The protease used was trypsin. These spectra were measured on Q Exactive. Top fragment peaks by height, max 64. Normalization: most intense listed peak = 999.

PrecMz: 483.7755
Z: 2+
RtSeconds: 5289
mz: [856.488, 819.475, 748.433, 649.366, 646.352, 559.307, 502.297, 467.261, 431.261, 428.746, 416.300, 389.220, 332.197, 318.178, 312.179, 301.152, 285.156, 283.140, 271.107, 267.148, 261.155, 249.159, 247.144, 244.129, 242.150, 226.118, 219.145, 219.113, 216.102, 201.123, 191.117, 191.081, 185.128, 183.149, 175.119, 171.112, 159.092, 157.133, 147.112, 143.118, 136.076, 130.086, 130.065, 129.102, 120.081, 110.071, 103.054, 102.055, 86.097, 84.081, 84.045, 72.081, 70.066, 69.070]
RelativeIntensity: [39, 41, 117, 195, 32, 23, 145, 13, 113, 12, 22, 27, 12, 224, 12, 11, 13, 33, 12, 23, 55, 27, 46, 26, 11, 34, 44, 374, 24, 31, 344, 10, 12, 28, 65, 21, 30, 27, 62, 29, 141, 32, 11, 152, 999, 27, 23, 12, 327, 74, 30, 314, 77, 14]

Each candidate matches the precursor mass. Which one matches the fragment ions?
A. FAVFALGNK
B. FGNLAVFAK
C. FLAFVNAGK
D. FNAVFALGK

A, namely FAVFALGNK.

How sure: near certain
Assigned peaks: 147.112 = y1 | 261.155 = y2 | 431.261 = y4 | 502.297 = y5 | 748.433 = y7 | 819.475 = y8 | 219.113 = b2 | 318.178 = b3 | 649.366 = b6 | 129.102 = y1-H2O | 130.086 = y1-NH3 | 244.129 = y2-NH3 | 301.152 = y3-NH3 | 191.117 = a2 | 143.118 = internal AV-CO | 157.133 = internal AL-CO | 171.112 = internal AV | 185.128 = internal AL | 242.150 = internal ALG | 247.144 = internal VF | 285.156 = internal LGN | 332.197 = internal FAL | 389.220 = internal AVFA | 72.081 = imm(V) | 84.081 = imm(K-NH3) | 86.097 = imm(L/I) | 120.081 = imm(F)